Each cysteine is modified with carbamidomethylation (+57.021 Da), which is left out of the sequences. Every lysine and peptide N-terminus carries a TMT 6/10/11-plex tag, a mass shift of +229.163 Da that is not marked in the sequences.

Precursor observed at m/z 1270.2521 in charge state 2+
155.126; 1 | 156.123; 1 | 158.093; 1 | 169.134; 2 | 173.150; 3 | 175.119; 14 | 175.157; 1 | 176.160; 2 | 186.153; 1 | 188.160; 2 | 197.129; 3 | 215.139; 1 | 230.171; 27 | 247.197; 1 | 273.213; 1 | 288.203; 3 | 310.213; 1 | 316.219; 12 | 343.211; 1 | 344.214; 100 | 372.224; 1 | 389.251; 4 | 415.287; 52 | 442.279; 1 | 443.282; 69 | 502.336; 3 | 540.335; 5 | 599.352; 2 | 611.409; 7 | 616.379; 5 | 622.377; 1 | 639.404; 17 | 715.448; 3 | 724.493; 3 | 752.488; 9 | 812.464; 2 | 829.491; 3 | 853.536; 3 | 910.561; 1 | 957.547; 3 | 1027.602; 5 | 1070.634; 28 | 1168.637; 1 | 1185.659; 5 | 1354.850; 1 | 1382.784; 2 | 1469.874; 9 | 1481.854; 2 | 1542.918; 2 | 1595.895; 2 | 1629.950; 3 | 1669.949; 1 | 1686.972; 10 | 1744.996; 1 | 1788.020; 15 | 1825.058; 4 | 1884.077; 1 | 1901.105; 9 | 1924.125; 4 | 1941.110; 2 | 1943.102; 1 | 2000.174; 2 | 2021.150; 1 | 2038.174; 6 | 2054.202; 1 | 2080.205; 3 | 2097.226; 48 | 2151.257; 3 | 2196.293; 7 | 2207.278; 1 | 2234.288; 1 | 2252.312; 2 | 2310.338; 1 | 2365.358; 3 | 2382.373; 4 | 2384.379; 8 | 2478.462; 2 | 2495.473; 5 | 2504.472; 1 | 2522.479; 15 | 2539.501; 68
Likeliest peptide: NVPVITGSKDLQNVNITLR 99%
Monoisotopic mass: 2538.4899 Da
Matched intensity: 89%
Bonds covered: 18 of 18
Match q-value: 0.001
Taxon: Homo sapiens
Labelled peaks:
  175.12 y1 +R
  288.20 y2 +L
  389.25 y3 +T
  502.34 y4 +I
  616.38 y5 +N
  715.45 y6 +V
  829.49 y7 +N
  957.55 y8 +Q
  1070.63 y9 +L
  1185.66 y10 +D
  1542.92 y11 +K
  1629.95 y12 +S
  1686.97 y13 +G
  1788.02 y14 +T
  1901.11 y15 +I
  2000.17 y16 +V
  2097.23 y17 +P
  2196.29 y18 +V
  344.21 b1 +N
  443.28 b2 +V
  540.34 b3 +P
  639.40 b4 +V
  752.49 b5 +I
  853.54 b6 +T
  910.56 b7 +G
  1354.85 b9 +SK
  1469.87 b10 +D
  1825.06 b13 +LQN
  1924.13 b14 +V
  2038.17 b15 +N
  2151.26 b16 +I
  2252.31 b17 +T
  158.09 y1-NH3
  372.22 y3-NH3
  599.35 y5-NH3
  812.46 y7-NH3
  1168.64 y10-NH3
  1669.95 y13-NH3
  1884.08 y15-NH3
  2080.21 y17-NH3
  622.38 b4-NH3
  2021.15 b15-NH3
  2234.29 b17-H2O
  316.22 a1
  415.29 a2
  611.41 a4
  724.49 a5
  2539.50 precursor
  169.13 VP-CO internal
  197.13 VP internal
  215.14 IT internal
  310.21 PVI internal
  230.17 intact tag

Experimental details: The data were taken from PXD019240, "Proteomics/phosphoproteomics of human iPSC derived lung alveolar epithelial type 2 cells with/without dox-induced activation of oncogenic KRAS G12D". Organism: Homo sapiens. The peptides result from digestion with trypsin. Tandem mass spectra were obtained on Q Exactive HF-X. Charge deconvolution was applied to those fragments whose charge was readable.